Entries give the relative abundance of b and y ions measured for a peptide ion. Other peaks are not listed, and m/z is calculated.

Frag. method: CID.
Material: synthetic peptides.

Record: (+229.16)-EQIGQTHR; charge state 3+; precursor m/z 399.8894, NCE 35
156.593	2	y2++
175.119	21	y1+
207.116	4	y3++
271.146	6	y4++
299.656	25	y5++
312.178	16	y2+
356.198	49	y6++
359.213	7	b1+
413.226	38	y3+
420.228	5	y7++
487.271	100	b2+
512.275	7	b7++
541.284	30	y4+
598.306	62	y5+
600.355	36	b3+
657.377	14	b4+
711.390	1	y6+
785.435	3	b5+

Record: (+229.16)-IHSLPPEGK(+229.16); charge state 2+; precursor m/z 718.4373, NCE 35
343.254	10	b1+
376.276	2	y1+
378.726	1	y5++
433.297	12	y2+
480.313	9	b2+
547.314	3	y8++
562.340	2	y3+
567.345	18	b3+
659.393	11	y4+
680.429	50	b4+
756.445	100	y5+
777.482	2	b5+
869.529	10	y6+
874.535	1	b6+
956.561	10	y7+
1003.577	7	b7+
1093.620	13	y8+

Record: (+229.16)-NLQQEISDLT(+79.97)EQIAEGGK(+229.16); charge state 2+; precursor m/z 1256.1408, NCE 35
376.276	13	y1+
433.297	6	y2+
457.297	10	b2+
490.319	23	y3+
585.356	20	b3+
619.361	13	y4+
621.302	4	y9++
690.398	21	y5+
713.414	13	b4+
735.358	4	y11++
803.482	20	y6+
835.416	3	y13++
842.457	35	b5+
899.937	10	y14++
931.541	20	y7+
955.541	48	b6+
963.967	10	y15++
1027.996	24	y16++
1042.573	31	b7+
1060.584	34	y8+
1084.538	24	y17++
1157.600	100	b8+
1241.598	4	y9+
1270.684	6	b9+
1354.682	24	y10+
1451.698	4	b10+
1469.709	6	y11+
1556.741	14	y12+
1580.741	7	b11+
1669.825	4	y13+
1708.799	7	b12+
1821.883	4	b13+
1892.920	4	b14+
1926.926	1	y15+

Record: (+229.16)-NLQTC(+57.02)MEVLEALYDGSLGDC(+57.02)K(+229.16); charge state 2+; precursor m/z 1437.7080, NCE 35
457.297	5	b2+
536.306	40	y2+
585.356	12	b3+
686.403	4	b4+
708.355	15	y4+
821.439	14	y5+
846.434	14	b5+
884.953	1	y14++
908.471	5	y6+
949.474	20	y15++
965.492	100	y7+
977.475	12	b6+
1014.995	2	y16++
1080.519	20	y8+
1106.517	43	b7+
1145.534	5	y18++
1205.586	50	b8+
1209.563	1	y19++
1243.583	36	y9+
1266.105	1	y20++
1318.670	40	b9+
1356.667	36	y10+
1427.704	2	y11+
1447.712	18	b10+
1518.749	27	b11+
1556.746	14	y12+
1631.833	22	b12+
1669.830	21	y13+
1768.899	9	y14+
1794.897	5	b13+
1897.941	4	y15+
1909.924	50	b14+
1966.945	2	b15+

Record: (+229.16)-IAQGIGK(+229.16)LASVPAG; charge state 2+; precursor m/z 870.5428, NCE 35
343.254	3	b1+
414.291	2	b2+
542.350	2	b3+
563.871	6	b7++
599.371	3	b4+
620.413	9	b8++
655.932	11	b9++
699.448	55	b10++
712.456	4	b5+
748.982	100	b11++
769.477	1	b6+
797.508	3	b12++
833.027	10	b13++
1028.630	4	y9+
1126.735	2	b7+
1198.736	1	y11+
1239.819	1	b8+
1310.856	1	b9+
1326.794	1	y12+
1397.888	3	b10+
1496.956	3	b11+

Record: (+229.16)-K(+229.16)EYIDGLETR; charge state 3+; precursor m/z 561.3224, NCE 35
175.119	2	y1+
259.650	2	y4++
276.167	30	y2+
294.218	1	b1++
358.739	11	b2++
440.271	6	b3++
518.293	2	y4+
554.326	26	b5++
575.315	20	y5+
582.837	8	b6++
639.379	14	b7++
690.342	6	y6+
703.900	100	b8++
754.424	5	b9++
803.426	2	y7+
966.489	2	y8+

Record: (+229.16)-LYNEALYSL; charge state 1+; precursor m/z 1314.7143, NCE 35
506.318	5	b2+
620.361	9	b3+
749.403	33	b4+
820.440	56	b5+
933.524	93	b6+
1096.588	100	b7+
1183.620	55	b8+

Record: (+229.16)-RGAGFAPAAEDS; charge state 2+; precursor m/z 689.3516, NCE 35
386.271	2	b1+
395.232	3	b6++
443.758	5	b7++
479.277	9	b8++
514.330	8	b3+
571.351	2	b4+
579.317	24	b10++
589.246	10	y6+
636.830	100	b11++
660.284	6	y7+
718.420	4	b5+
789.457	15	b6+
957.547	3	b8+
1028.584	3	b9+
1157.626	1	b10+

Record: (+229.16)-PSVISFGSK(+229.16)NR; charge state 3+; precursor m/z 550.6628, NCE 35
175.119	8	y1+
323.714	2	y3++
395.740	10	y5++
414.255	12	b2+
469.274	10	y6++
512.790	10	y7++
513.323	43	b3+
569.333	18	y8++
618.867	10	y9++
626.407	25	b4+
646.420	2	y3+
662.383	20	y10++
681.413	25	b9++
713.440	27	b5+
733.452	8	y4+
738.435	100	b10++
790.473	10	y5+
860.508	5	b6+
917.529	2	b7+
937.542	5	y6+
1024.574	12	y7+
1137.658	8	y8+

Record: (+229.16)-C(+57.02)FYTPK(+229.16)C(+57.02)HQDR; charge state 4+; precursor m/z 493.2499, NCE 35
175.119	5	y1+
278.135	2	y4++
290.146	2	y2+
358.151	3	y5++
390.201	29	b1+
418.204	11	y3+
424.222	3	y8+++
478.577	4	y9+++
518.265	4	b8+++
536.780	1	y6++
537.269	29	b2+
555.263	12	y4+
560.951	3	b9+++
585.306	100	y7++
599.294	13	b10+++
628.349	5	b6++
635.830	9	y8++
700.333	17	b3+
708.364	6	b7++
715.294	4	y5+
717.362	1	y9++
790.896	1	y10++
801.380	7	b4+

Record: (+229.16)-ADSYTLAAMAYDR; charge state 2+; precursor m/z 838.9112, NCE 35
290.146	2	y2+
301.207	16	b1+
363.666	2	y6++
399.184	16	y7++
416.234	89	b2+
453.209	6	y3+
455.726	2	y8++
503.266	18	b3+
506.250	2	y9++
524.246	11	y4+
587.782	11	y10++
631.298	2	y11++
655.287	15	y5+
666.330	20	b4+
726.324	28	y6+
767.377	39	b5+
797.361	34	y7+
880.461	45	b6+
910.445	27	y8+
951.498	39	b7+
1011.493	23	y9+
1022.536	57	b8+
1153.576	26	b9+
1174.556	29	y10+
1224.613	22	b10+
1261.588	100	y11+
1376.615	23	y12+
1387.677	6	b11+
1502.703	61	b12+

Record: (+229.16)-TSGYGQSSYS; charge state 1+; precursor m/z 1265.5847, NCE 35
418.250	7	b2+
475.271	12	b3+
628.257	1	y6+
638.335	30	b4+
695.356	21	b5+
791.321	1	y7+
823.415	69	b6+
848.342	3	y8+
910.447	50	b7+
935.374	5	y9+
997.479	72	b8+
1160.542	100	b9+